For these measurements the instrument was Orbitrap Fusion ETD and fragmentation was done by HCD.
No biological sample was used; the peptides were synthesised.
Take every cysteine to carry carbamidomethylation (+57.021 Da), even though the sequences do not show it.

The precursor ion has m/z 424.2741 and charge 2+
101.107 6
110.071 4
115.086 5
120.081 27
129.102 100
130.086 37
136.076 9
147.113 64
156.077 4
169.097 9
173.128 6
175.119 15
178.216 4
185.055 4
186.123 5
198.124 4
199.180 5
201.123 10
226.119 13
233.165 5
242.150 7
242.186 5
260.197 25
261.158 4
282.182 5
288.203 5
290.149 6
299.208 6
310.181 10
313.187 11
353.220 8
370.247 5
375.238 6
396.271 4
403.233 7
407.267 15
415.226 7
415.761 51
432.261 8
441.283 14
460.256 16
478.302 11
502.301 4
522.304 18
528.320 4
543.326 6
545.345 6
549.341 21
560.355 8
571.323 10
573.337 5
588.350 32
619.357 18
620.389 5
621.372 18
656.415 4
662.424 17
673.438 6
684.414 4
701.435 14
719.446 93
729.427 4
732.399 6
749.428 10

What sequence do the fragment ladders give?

A precursor at m/z 424.2741 with charge 2+ means a neutral mass of 846.534 Da.

y series (read from the C-terminus; start 19.018, water plus a proton):
y1 147.113: +128.095 = K
y2 260.197: +113.084 = L/I
y3 407.267: +147.070 = F
y4 478.302: +71.035 = A
y5 549.341: +71.039 = A
y6 662.424: +113.083 = L/I
y7 719.446: +57.022 = G
Subtracting the last y ion from MH+: 128.09 = K

b series, reading in from the N-terminus, initial value a proton (1.007):
b2 186.123: +185.116 = perhaps G + K (order unknown)
b3 299.208: +113.085 = L/I
b4 370.247: +71.039 = A
b5 441.283: +71.036 = A
b6 588.350: +147.067 = F
b7 701.435: +113.085 = L/I
Going from the last b ion to the whole peptide (MH+ minus water): 128.10 = K

Sequence matched: KGLAAFLK (theoretical mass 846.533 Da). Note that the steps do not separate L from I.

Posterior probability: 0.99
Assigned peaks: 147.11: y1, 260.20: y2, 407.27: y3, 478.30: y4, 549.34: y5, 662.42: y6, 719.45: y7, 186.12: b2, 299.21: b3, 370.25: b4, 441.28: b5, 588.35: b6, 701.44: b7, 129.10: y1-H2O, 130.09: y1-NH3, 242.19: y2-H2O, 169.10: b2-NH3, 282.18: b3-NH3, 353.22: b4-NH3, 571.32: b6-NH3, 684.41: b7-NH3, 101.11: a1, 560.36: a6, 673.44: a7, 415.76: precursor-NH3++, 233.17: internal FL-CO, 242.15: internal GLA, 261.16: internal FL, 290.15: internal AAF, 313.19: internal GLAA, 403.23: internal LAAF, 120.08: Imm-F